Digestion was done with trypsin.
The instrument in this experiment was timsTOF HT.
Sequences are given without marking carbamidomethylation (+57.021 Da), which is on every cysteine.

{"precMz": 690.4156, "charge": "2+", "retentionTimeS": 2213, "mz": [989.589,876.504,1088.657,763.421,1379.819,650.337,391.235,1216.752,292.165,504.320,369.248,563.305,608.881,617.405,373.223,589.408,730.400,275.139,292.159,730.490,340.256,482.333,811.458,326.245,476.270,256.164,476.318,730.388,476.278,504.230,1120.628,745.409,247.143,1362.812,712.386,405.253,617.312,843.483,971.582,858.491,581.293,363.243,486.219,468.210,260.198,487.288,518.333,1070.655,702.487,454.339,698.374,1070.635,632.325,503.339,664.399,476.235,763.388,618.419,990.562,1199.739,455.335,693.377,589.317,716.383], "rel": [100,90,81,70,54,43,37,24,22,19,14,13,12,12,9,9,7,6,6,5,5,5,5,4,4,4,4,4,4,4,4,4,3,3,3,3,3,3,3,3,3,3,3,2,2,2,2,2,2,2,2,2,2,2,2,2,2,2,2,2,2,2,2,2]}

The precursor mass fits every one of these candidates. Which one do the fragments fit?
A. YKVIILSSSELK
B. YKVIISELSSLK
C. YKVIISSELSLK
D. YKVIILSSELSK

The answer is A. Counting the matched b and y ions gives 16 for A, 12 for B, 12 for C and 14 for D.

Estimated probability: 0.99
Identified fragments: [(260.198, "y2"), (275.139, "b2-NH3"), (292.165, "b2"), (326.245, "internal-VII"), (363.243, "a3"), (373.223, "b3-H2O"), (391.235, "b3"), (454.339, "internal-KVII"), (476.270, "y4"), (487.288, "b4-NH3"), (504.320, "b4"), (563.305, "y5"), (589.408, "a5"), (608.881, "y11(2+)"), (617.405, "b5"), (632.325, "y6-H2O"), (650.337, "y6"), (730.490, "b6"), (745.409, "y7-H2O"), (763.421, "y7"), (858.491, "y8-H2O"), (876.504, "y8"), (971.582, "y9-H2O"), (989.589, "y9"), (1070.655, "y10-H2O"), (1088.657, "y10"), (1120.628, "b10"), (1216.752, "y11"), (1379.819, "precursor")]